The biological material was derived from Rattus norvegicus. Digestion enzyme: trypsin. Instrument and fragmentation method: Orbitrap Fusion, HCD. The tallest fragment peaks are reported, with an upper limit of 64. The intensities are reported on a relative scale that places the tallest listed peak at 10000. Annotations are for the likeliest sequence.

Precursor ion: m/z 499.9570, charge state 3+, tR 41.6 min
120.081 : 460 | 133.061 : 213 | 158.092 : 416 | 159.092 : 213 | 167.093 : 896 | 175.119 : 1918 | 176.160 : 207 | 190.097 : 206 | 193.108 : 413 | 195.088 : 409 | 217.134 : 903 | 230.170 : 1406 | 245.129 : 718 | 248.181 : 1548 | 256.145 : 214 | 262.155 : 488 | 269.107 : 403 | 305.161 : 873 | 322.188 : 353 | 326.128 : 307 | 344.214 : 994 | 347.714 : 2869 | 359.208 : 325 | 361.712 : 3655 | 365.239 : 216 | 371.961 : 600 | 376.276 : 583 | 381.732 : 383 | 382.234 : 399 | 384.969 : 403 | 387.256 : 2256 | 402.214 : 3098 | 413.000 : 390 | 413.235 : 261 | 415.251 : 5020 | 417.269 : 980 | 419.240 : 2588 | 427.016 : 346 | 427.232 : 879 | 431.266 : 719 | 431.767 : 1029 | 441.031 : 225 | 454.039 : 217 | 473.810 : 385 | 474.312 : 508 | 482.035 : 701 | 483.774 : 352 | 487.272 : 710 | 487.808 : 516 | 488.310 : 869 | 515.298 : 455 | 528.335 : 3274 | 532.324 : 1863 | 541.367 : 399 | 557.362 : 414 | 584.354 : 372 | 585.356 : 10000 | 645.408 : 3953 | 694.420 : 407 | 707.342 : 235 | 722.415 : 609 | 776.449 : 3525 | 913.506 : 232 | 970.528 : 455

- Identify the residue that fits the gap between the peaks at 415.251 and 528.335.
  Gap 113.084: leucine or isoleucine (L/I), residue mass 113.084.

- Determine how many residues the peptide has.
  12 residues.

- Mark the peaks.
  585.36  b5
415.25  b3
645.41  y5
361.71  b6(2+)
776.45  y6
528.34  b4
402.21  y3-NH3
419.24  y3
387.26  a3
175.12  y1
532.32  y4
230.17  cleaved tag
344.21  b2
217.13  PF-CO internal
167.09  GH-CO internal
427.23  b7(2+)
305.16  y2-NH3
245.13  PF internal
722.42  b6
120.08  Imm-F
970.53  y8
515.30  y4-NH3
158.09  y1-NH3
557.36  a5
195.09  GH internal
694.42  a6
269.11  HM internal
322.19  y2
483.77  b8(2+)
326.13  GHM internal
913.51  y7

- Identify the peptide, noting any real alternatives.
  [TMT6plex]-GGAIGHMLLPFR, confident, 99%

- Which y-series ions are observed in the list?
  y1, y2, y3, y4, y5, y6, y7 and y8.

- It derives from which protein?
  Short chain dehydrogenase/reductase family 39U, member 1 (Sdr39u1, A0A8I6AMY4), residues 198 to 209; it is shared, with other genes numbering 1.

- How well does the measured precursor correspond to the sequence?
  Calculation gives m/z 499.9569, hence an error of +0.2 ppm.

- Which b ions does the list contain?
  b2, b3, b4, b5, b6, b7 and b8.